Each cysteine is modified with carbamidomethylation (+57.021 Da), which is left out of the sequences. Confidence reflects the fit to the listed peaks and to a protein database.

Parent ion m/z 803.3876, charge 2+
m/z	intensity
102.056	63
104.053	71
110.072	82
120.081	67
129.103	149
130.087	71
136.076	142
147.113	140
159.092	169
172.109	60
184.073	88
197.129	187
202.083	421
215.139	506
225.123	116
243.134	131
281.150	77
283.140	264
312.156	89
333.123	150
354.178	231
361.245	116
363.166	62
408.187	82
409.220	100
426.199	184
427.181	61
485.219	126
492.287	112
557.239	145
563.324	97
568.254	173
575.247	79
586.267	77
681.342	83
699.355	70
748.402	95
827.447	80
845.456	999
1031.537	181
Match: EISNMWPGQAMTLK (high)
Elemental formula: C70H112N18O21S2 | Mass error: -5.3 ppm | Explained intensity: 81% | Bond coverage: 8 of 13 | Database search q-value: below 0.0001 | Taxon: Neurospora crassa | Precursor neutral mass: 1604.761 Da
Annotated peaks:
102.056	63	a1
104.053	71	immonium M
110.072	82	none
120.081	67	none
129.103	149	y1-18
130.087	71	y1-17
136.076	142	none
147.113	140	y1
159.092	169	immonium W
172.109	60	none
184.073	88	internal-SN-18
197.129	187	none
202.083	421	internal-SN
215.139	506	a2
225.123	116	b2-18
243.134	131	b2
281.150	77	none
283.140	264	internal-PGQ
312.156	89	b3-18
333.123	150	internal-SNM
354.178	231	internal-PGQA
361.245	116	y3
363.166	62	none
408.187	82	none
409.220	100	none
426.199	184	b4-18
427.181	61	b4-17
485.219	126	internal-PGQAM
492.287	112	y4
557.239	145	b5-18
563.324	97	y5
568.254	173	none
575.247	79	b5
586.267	77	internal-PGQAMT
681.342	83	none
699.355	70	none
748.402	95	y7
827.447	80	y8-18
845.456	999	y8
1031.537	181	y9

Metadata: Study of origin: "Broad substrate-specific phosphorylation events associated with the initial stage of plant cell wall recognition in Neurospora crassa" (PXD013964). Sample organism: Neurospora crassa. Conditions of this sample: strain: FGSC 2489; genotype: wild type; medium: Vogel's salts, pre-grown on 2% sucrose; treatment: D-galacturonic acid + L-rhamnose; dose: 1 mM each; time: 2 minute. The digestion used trypsin. Spectrometer: Q Exactive.